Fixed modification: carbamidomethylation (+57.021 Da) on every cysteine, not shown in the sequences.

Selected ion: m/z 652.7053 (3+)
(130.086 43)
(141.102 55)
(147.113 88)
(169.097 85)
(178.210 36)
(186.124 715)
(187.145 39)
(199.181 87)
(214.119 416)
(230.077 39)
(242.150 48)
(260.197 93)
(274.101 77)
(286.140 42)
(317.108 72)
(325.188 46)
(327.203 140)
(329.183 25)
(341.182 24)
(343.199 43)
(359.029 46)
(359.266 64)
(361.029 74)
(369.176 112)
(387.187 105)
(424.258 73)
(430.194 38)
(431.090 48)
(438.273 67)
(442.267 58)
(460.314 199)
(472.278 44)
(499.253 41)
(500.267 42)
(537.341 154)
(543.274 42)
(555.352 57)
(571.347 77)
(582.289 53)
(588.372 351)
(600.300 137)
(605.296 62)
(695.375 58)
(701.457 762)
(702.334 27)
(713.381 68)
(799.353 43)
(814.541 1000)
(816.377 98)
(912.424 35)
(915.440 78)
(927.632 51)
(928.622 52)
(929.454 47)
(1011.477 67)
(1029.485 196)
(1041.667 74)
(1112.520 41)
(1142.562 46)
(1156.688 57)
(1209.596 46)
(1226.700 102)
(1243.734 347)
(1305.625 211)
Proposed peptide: NVIGDTISDNILIQTVIK (prob. 0.99)
Mods: none | Formula: C86H150N22O29 | Precursor error: +0.1 ppm | Backbone bonds with an ion: 15 of 17 | Protein: HBS1-like protein (LOC113492864, A0A7E5VDL7) | Protein positions: 107-124 | Organism: Trichoplusia ni | Residues the ladder does not order: N1-V2, G4-D5
Annotation: 814.541 is y7, 701.457 is y6, 186.124 is a2, 214.119 is b2, 588.372 is y5, 1243.734 is y11, 460.314 is y4, 1029.485 is b10, 327.203 is b3, 600.300 is b6, 387.187 is int IGDT, 1226.700 is y11-NH3, 260.197 is y2, 147.113 is y1, 915.440 is b9, 571.347 is y5-NH3, 274.101 is int GDT, 1041.667 is y9, 317.108 is int SDN, 713.381 is b7, 1011.477 is b10-H2O, 359.266 is y3, 442.267 is int IQTV, 695.375 is b7-H2O, 1156.688 is y10, 582.289 is b6-H2O, 927.632 is y8, 242.150 is int IQ, 325.188 is int IQT-H2O, 1142.562 is b11, 130.086 is y1-NH3, 343.199 is int IQT, 286.140 is int IGD, 499.253 is b5, 230.077 is int DN, 430.194 is int ISDN, 329.183 is int QTV

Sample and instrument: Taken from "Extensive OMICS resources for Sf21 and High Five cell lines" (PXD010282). Organisms in this study: Spodoptera frugiperda and Trichoplusia ni. Proteins were digested with trypsin. The software merged each recognised isotope cluster into one peak at charge 1.